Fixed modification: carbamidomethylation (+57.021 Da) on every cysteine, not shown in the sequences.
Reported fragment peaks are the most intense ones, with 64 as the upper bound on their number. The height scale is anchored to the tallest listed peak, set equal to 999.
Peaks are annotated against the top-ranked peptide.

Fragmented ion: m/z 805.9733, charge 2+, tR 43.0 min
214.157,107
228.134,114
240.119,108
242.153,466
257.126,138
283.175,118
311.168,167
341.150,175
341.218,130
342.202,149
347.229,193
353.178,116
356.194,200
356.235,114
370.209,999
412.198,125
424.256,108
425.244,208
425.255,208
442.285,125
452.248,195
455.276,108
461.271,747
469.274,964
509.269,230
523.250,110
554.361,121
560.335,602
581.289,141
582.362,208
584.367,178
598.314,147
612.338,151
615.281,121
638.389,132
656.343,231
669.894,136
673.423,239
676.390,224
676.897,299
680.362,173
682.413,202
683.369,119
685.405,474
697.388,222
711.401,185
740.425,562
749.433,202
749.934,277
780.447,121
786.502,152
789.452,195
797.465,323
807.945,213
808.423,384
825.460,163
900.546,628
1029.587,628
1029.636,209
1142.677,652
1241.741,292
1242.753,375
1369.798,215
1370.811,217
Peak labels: [(347.229, "y3"), (461.271, "y4"), (560.335, "y5"), (673.423, "y6"), (786.502, "y7"), (900.546, "y8"), (1029.587, "y9"), (1142.677, "y10"), (1241.741, "y11"), (1369.798, "y12"), (685.405, "y12++"), (749.433, "y13++"), (242.153, "b2"), (370.209, "b3"), (469.274, "b4"), (582.362, "b5"), (711.401, "b6"), (676.390, "y12-H2O++"), (676.897, "y12-NH3++"), (740.425, "y13-H2O++"), (353.178, "b3-NH3"), (452.248, "b4-NH3"), (808.423, "b7-NH3"), (214.157, "a2"), (554.361, "a5"), (797.465, "precursor-NH3++"), (228.134, "int QV"), (341.218, "int QVL"), (342.202, "int VLE"), (356.194, "int QQV"), (749.934, "y13++ M+1"), (1242.753, "y11 M+1"), (1370.811, "y12 M+1")]
Matches:
#1 IQQVLENLIVNSIK (99%)
Mods: none; Molecular formula: C72H127N19O22; Mass error: -5.1 ppm; Intensity explained: 70%; Observed mass: 1609.932 Da; Order taken from the database: S12-K14

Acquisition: Sample organism: Flavobacterium sp. F52. Recorded for this sample: material: whole cells; medium: minimal A medium with glucose. Proteins were subjected to digestion with trypsin. The instrument was Orbitrap Fusion.